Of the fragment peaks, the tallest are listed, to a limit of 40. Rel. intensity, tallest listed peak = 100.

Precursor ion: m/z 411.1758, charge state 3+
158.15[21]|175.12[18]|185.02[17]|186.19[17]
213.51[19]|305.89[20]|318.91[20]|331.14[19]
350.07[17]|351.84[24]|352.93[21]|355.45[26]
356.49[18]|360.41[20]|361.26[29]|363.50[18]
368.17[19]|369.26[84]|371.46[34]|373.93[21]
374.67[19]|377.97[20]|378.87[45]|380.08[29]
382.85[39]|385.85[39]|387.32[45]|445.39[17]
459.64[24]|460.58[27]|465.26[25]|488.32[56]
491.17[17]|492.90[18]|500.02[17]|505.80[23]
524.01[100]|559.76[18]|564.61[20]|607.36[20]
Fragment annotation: 175.12 (y1), 351.84 (y5 2+), 387.32 (y6 2+), 488.32 (y8 2+), 524.01 (y9 2+), 460.58 (b9 2+), 158.15 (a2 or y1-NH3)
Leading candidate: NAASDAEM[+15.9949]NHR - strong
Intensity explained: 27%
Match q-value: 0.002
Protein: A-kinase anchor protein 13 (AKAP13, Q12802)
Taxon: Homo sapiens
Measured neutral mass: 1230.506 Da
Residues whose order the peaks leave open: N1-A2, S4-D5, E7-N9

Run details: Derived from Homo sapiens. Recorded for this sample: strain: 38HK (HPV38 E6/E7-transformed keratinocytes); material: nuclear protein extract; extract: tandem affinity purification (IgG then calmodulin). The protein sample was treated with trypsin for digestion. Peptides were fragmented with CID and the spectra were recorded on LTQ Orbitrap Elite. MS2 resolution: low (0.5 m/z tolerance).